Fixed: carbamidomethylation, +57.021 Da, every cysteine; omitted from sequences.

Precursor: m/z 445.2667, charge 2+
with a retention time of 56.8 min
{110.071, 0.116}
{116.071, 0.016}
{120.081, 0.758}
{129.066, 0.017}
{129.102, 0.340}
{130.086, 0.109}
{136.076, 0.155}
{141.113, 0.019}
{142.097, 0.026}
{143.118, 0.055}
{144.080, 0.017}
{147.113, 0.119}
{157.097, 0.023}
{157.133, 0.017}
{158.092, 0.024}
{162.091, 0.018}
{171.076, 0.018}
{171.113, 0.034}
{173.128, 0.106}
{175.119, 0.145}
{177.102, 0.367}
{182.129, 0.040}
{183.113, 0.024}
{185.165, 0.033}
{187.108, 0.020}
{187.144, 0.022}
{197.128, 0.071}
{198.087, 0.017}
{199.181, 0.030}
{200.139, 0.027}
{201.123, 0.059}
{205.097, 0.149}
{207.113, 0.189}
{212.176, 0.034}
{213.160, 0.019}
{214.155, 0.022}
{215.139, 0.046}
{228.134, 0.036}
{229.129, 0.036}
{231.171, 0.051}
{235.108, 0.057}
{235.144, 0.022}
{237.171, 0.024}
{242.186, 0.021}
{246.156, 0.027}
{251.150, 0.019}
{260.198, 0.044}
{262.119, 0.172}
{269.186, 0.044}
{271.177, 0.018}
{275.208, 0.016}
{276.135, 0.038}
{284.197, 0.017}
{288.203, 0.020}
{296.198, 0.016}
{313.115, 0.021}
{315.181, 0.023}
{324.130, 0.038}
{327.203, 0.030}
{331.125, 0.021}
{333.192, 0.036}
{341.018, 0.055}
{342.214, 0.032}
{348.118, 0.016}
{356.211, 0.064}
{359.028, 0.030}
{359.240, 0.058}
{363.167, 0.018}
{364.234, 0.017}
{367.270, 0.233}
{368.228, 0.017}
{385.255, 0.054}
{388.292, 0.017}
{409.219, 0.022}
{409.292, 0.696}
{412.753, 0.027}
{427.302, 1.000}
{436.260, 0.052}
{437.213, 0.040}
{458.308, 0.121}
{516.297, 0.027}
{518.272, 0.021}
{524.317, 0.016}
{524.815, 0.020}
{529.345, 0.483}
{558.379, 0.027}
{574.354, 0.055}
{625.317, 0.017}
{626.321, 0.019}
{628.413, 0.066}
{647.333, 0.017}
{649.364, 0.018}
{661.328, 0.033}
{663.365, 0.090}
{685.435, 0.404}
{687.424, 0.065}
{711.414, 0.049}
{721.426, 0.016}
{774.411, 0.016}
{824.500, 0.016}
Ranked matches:
  GFGVAVIAR - secure, 99%
Modified residues: none; Elemental formula: C41H68N12O10; Calculated monoisotopic mass: 888.5181 Da; Cleavages seen: 7 of 8; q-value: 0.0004; Measured neutral mass: 888.519 Da; Peptide ends: one end was not made by the enzyme; Order taken from the database: G1-F2
Assigned peaks: 120.081 = immonium F, 158.092 = y1-NH3, 175.119 = y1, 177.102 = a2, 205.097 = b2, 228.134 = int GVA, 229.129 = y2-NH3, 246.156 = y2, 262.119 = b3, 284.197 = int AVI, 327.203 = int GVAV, 342.214 = y3-NH3, 359.240 = y3, 436.260 = parent-H2O(2+), 458.308 = y4, 529.345 = y5, 628.413 = y6, 685.435 = y7

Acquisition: The protein sample was treated with trypsin for digestion. Instrument: Orbitrap Exploris 480, HCD.